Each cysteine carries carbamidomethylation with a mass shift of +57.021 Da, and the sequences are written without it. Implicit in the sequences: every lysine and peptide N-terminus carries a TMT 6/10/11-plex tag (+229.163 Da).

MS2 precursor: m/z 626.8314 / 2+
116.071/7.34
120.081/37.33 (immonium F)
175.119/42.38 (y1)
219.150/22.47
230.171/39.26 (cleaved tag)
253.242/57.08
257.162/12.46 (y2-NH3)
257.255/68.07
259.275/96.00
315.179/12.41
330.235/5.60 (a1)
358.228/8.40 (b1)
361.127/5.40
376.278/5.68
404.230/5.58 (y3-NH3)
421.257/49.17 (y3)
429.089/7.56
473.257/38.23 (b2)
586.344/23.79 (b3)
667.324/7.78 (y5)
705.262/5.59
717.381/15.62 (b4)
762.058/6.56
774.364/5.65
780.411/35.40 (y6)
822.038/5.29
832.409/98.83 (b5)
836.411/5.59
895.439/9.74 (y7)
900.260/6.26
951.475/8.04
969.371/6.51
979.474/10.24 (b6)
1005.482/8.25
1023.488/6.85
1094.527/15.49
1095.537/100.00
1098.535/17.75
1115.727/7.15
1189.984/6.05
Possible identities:
#1 QDLMDFVR | 99%
Modifications: only the fixed ones | Calculated mass: 1251.6484 Da | Bonds covered: 7 of 7 | Neutral mass: 1251.648 Da | Order not fixed by the main ion series: none

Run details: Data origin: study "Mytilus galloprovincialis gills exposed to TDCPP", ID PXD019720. Source species: Mytilus galloprovincialis. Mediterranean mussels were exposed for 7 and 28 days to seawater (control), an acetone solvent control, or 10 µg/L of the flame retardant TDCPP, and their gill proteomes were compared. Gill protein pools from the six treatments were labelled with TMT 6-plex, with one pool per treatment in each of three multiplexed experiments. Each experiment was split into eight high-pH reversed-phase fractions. Experimental condition: run type: fraction series; material: gills; mixed conditions: control, solvent control (acetone) and TDCPP 10 µg/L at 7 and 28 days; extract: high pH reversed-phase peptide fraction; fraction: fraction 5. Digestion of the proteins employed trypsin. Analysis was carried out on LTQ Orbitrap Elite.